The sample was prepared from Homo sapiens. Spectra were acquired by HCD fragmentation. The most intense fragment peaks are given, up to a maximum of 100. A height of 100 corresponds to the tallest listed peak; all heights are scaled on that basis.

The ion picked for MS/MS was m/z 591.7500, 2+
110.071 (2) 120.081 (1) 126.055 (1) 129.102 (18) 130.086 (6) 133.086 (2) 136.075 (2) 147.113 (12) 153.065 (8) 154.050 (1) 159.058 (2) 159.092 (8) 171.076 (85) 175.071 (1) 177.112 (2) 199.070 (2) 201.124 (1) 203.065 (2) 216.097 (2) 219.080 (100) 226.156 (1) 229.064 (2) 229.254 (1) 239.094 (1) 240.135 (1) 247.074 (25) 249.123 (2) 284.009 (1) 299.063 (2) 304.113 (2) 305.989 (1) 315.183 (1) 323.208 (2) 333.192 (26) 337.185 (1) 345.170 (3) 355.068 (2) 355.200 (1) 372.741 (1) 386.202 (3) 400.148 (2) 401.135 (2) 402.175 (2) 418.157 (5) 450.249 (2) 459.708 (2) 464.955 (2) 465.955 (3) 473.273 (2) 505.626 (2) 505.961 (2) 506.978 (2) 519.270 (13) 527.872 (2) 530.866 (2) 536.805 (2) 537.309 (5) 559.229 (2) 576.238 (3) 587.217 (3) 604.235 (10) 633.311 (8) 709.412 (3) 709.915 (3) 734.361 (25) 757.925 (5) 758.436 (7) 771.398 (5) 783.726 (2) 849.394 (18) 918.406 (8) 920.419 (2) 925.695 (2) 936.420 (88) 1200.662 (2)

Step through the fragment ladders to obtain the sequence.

Since the precursor at m/z 591.7500 has charge 2+, its neutral mass is 1181.485 Da.

y ions, from the C-terminus, starting at water plus a proton (19.018):
y1 147.113: +128.095 = K
y2 333.192: +186.079 = W
y3 519.270: +186.078 = W
y4 633.311: +114.041 = N
y5 734.361: +101.050 = T
y6 849.394: +115.033 = D
y7 936.420: +87.026 = S
Remaining mass between the last y ion and MH+: 246.07 = a gap, perhaps D + M

The steps fix {246.07}SDTNWWK, where a mass stands for residues that they leave open.

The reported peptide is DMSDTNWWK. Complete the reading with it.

DM weighs 246.067, for the gap of 246.07.
Peptide mass: 1181.481 Da (calculated).

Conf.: 99%
Peak assignments:
129.102 → y1-H2O
130.086 → y1-NH3
147.113 → y1
159.092 → Imm-W
175.071 → internal-SD-CO
203.065 → internal-SD
216.097 → internal-TN
219.080 → a2
229.064 → b2-H2O
247.074 → b2
304.113 → internal-SDT
315.183 → y2-H2O
333.192 → y2
402.175 → internal-TNW
418.157 → internal-SDTN
459.708 → y7-H2O 2+
519.270 → y3
633.311 → y4
734.361 → y5
849.394 → y6
918.406 → y7-H2O
936.420 → y7